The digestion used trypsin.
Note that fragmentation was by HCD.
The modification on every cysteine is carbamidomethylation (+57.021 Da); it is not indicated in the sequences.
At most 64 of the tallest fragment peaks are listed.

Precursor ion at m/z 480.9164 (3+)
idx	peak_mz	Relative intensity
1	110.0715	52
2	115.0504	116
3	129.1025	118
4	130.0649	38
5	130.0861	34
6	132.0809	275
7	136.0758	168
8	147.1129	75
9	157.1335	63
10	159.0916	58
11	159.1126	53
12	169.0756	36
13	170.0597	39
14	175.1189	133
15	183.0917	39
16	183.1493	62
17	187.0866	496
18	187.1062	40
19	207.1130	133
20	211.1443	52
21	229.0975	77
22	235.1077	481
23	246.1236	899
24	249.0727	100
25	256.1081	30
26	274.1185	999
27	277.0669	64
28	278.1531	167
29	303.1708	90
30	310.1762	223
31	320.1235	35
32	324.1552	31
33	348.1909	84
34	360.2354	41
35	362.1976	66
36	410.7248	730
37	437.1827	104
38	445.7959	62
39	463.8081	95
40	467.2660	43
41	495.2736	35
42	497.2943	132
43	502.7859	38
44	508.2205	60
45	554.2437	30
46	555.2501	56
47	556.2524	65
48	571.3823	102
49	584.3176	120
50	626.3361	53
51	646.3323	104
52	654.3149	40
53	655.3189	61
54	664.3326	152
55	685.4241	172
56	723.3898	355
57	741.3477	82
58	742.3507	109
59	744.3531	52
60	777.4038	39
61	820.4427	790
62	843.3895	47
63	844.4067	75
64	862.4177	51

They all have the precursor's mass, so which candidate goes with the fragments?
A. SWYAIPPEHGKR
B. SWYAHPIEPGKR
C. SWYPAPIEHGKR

A, which is SWYAIPPEHGKR.

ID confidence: firm, 99%
Fragment assignments:
110.0715  Imm-H
136.0758  Imm-Y
159.0916  Imm-W
175.1189  y1
183.1493  int(IP-CO)
207.1130  int(YA-CO)
211.1443  int(IP)
235.1077  int(YA)
246.1236  a2
256.1081  b2-H2O
274.1185  b2
324.1552  int(PPE)
348.1909  int(YAI)
360.2354  y3
362.1976  y6++
410.7248  y7++
437.1827  b3
467.2660  y8++
497.2943  y4
502.7859  y9++
508.2205  b4
584.3176  y10++
626.3361  y5
646.3323  int(PPEHGK)
723.3898  y6
820.4427  y7